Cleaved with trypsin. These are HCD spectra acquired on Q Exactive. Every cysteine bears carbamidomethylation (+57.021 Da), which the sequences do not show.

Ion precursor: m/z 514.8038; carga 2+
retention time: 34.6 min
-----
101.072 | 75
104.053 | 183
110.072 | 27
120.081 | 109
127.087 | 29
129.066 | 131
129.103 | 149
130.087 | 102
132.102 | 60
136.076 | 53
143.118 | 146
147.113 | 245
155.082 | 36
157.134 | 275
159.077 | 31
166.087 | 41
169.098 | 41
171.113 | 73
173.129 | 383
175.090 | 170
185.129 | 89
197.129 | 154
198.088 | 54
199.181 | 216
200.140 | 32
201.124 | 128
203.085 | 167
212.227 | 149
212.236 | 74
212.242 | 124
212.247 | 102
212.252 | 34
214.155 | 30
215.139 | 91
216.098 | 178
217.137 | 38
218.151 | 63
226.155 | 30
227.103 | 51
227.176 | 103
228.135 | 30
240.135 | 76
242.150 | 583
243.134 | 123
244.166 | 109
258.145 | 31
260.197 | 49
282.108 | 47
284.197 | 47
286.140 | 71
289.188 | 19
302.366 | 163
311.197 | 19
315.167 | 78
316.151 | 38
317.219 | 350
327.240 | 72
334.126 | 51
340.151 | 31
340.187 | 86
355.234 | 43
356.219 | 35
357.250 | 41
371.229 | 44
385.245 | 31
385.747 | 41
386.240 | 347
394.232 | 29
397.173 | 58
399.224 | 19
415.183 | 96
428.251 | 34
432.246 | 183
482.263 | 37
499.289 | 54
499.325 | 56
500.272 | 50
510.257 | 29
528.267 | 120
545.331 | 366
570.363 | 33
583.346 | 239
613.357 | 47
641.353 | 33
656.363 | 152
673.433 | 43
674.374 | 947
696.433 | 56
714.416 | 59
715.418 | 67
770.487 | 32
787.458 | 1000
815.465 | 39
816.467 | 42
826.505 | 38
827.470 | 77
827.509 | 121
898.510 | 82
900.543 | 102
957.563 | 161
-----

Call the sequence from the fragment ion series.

The neutral mass calculated from the precursor m/z 514.8038 and charge 2+ is 1027.593 Da.

From a start of water plus a proton (19.018), the y ions read from the C-terminal end:
y1 147.113: +128.095 = K
y2 260.197: +113.084 = L/I
y3 317.219: +57.022 = G
y4 432.246: +115.027 = D
y5 545.331: +113.085 = L/I
y6 674.374: +129.043 = E
y7 787.458: +113.084 = L/I
y8 900.543: +113.085 = L/I
y9 957.563: +57.020 = G
Remaining mass between the last y ion and MH+: 71.04 = A

Reading from the N-terminal end, the b series starts at a proton (1.007):
b? 129.066: +128.059 = tentatively Q, or A + G, order unknown
b? 242.150: +113.084 = L/I
b? 355.234: +113.084 = L/I

Match = AGLLEIDGIK, mass (calc.) = 1027.591 Da. Telling L from I takes more than these masses.

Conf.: 0.99
Annotated peaks: a2+ 101.072 | b2+ 129.066 | y1-H2O+ 129.103 | y1-NH3+ 130.087 | y1+ 147.113 | a3+ 214.155 | b3+ 242.150 | y2+ 260.197 | GLL internal 284.197 | IDG internal 286.140 | y3+ 317.219 | a4+ 327.240 | b4+ 355.234 | LLE internal 356.219 | y7++ 394.232 | IDGI internal 399.224 | EIDG internal 415.183 | y4+ 432.246 | y5+ 545.331 | y6-H2O+ 656.363 | y6+ 674.374 | y7+ 787.458 | y8+ 900.543 | y9+ 957.563